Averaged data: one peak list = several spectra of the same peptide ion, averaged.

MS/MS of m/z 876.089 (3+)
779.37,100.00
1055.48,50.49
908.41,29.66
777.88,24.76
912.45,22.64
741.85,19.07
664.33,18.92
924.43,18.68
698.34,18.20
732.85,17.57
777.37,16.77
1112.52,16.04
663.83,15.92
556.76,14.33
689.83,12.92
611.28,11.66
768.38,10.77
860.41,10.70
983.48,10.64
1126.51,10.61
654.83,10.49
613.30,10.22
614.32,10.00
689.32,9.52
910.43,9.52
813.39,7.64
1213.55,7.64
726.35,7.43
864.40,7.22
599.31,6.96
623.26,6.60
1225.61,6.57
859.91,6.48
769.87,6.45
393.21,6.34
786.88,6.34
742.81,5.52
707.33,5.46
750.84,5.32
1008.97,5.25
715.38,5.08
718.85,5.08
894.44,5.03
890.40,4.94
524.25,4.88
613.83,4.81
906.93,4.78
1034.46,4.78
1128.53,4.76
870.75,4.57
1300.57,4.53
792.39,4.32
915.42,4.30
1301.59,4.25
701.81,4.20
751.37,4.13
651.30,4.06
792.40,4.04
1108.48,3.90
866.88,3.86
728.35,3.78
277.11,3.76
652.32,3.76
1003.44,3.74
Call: AFHEQLSVAEITSSAFEPASMM[Oxidation]VK
Chance of being right: 0.80
Lower-ranked matches: AFHEQLSVAEITSSAFEPASM[Oxidation]MVK (confidence 0.15)
Annotation (first sequence): 277.11 (int(FE)), 393.21 (y3), 524.25 (y4), 556.76 (b10^2+), 611.28 (y5), 613.30 (b11^2+), 654.83 (b12-H2O^2+), 663.83 (b12^2+), 664.33 (b12^2+ isotope), 698.34 (b13-H2O^2+), 707.33 (b13^2+), 715.38 (y7-CH4SO), 726.35 (b6), 741.85 (b14-H2O^2+), 777.37 (b15-H2O^2+), 777.88 (b15-H2O^2+ isotope), 779.37 (y7), 859.91 (b16^2+), 860.41 (b16^2+ isotope), 890.40 (y8-H2O), 894.44 (b8-H2O), 908.41 (y8), 912.45 (b8), 915.42 (b17-H2O^2+), 924.43 (b17^2+), 983.48 (b9), 1055.48 (y9), 1112.52 (b10), 1126.51 (y10), 1213.55 (y11), 1225.61 (b11), 1300.57 (y12), 1301.59 (y12 isotope)

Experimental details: Species of origin: Zea mays. Tandem mass spectra were obtained by CID.